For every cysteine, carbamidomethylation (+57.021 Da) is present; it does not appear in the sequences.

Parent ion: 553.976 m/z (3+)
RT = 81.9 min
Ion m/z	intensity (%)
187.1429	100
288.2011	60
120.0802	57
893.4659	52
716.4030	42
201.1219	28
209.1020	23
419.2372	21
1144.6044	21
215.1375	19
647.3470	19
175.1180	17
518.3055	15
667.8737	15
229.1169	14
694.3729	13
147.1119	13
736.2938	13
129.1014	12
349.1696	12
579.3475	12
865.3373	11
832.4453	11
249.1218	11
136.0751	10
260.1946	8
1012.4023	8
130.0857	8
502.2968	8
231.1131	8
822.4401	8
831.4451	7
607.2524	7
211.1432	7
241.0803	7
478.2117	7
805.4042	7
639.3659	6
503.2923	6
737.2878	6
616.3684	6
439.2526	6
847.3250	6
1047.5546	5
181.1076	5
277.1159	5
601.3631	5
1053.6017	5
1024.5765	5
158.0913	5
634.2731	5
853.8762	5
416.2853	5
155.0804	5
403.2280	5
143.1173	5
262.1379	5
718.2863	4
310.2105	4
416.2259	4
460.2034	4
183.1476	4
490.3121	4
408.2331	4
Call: VEPGPRPPGTAVVDLR
How sure: very strong
Other candidates: -
Chemical formula: C73H122N22O22 | Calculated monoisotopic mass: 1658.9104 Da | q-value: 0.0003 | Protein: Protein bassoon (Bsn, O88737) | Residues: 1657-1672 | Protein's organism: Mus musculus | Measured neutral mass: 1658.906 Da
Explained peaks:
158.0913,y1-NH3
175.1180,y1
201.1219,a2
229.1169,b2
288.2011,y2
403.2280,y3
408.2331,int PGPR
502.2968,y4
601.3631,y5
639.3659,y12²⁺
667.8737,y13²⁺
716.4030,y14²⁺
1024.5765,y10
Likely also present: HAPLVEFEEEESDK, 3+, precursor 553.59. Ions: y1 147.1119, b2 209.1020, y2 262.1379, y3 349.1696, b4 419.2372, y4 478.2117, b5 518.3055, y5 607.2524, b6 647.3470, y6 736.2938, y7 865.3373, y8 1012.4023

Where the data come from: Sample origin: Mus musculus. Sample details: treatment: proximity labeling with Lamp1 bait. Cleavage enzyme: trypsin. Instrument = Q Exactive; fragmentation = HCD.